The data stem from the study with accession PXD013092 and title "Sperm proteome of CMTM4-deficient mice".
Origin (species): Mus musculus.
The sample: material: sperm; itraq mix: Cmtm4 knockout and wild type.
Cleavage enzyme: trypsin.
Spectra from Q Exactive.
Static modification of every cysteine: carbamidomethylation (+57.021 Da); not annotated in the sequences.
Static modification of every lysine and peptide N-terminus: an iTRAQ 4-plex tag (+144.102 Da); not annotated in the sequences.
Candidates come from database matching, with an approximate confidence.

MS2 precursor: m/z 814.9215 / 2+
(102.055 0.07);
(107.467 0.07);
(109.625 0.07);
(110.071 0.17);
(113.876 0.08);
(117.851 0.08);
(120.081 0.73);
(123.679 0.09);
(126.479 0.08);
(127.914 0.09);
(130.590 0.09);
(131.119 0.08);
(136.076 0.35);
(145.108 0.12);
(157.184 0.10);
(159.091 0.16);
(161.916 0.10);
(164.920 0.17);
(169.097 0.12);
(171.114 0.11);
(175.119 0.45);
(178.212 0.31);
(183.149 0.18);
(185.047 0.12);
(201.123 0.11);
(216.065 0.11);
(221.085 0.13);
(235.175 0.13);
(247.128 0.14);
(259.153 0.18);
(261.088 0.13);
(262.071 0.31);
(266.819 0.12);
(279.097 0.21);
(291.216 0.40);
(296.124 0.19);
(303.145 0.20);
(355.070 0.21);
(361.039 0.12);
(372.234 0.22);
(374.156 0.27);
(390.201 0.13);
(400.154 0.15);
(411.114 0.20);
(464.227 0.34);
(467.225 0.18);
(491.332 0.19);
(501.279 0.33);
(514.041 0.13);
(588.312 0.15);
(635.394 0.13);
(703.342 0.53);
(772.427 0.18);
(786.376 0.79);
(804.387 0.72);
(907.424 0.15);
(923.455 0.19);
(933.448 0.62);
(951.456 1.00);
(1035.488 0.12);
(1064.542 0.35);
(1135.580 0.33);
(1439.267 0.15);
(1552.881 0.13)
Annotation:
* 296.12 = y2 +NY
* 259.15 = b1 +N
* 372.23 = b2 +L
* 501.28 = b3 +E
* 588.31 = b4 +S
* 703.34 = b5 +D
* 804.39 = b6 +T
* 951.46 = b7 +F
* 1064.54 = b8 +L
* 1135.58 = b9 +A
* 279.10 = y2-NH3
* 786.38 = b6-H2O
* 933.45 = b7-H2O
* 923.46 = a7
* 171.11 = int AV
* 102.06 = E immonium
* 120.08 = F immonium
* 136.08 = Y immonium
* 145.11 = whole tag
Leading candidate: NLESDTFLAVVNY
Estimated probability: 99%
Alternatives: -
Modifications: only the fixed ones; Elemental formula: C71[13C]3H113N16[15N]O24; Intensity explained: 50%; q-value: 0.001; Protein match: Alpha-1-antitrypsin 1-6 (Serpina1f, Q9DCQ7); Position in protein: 193-205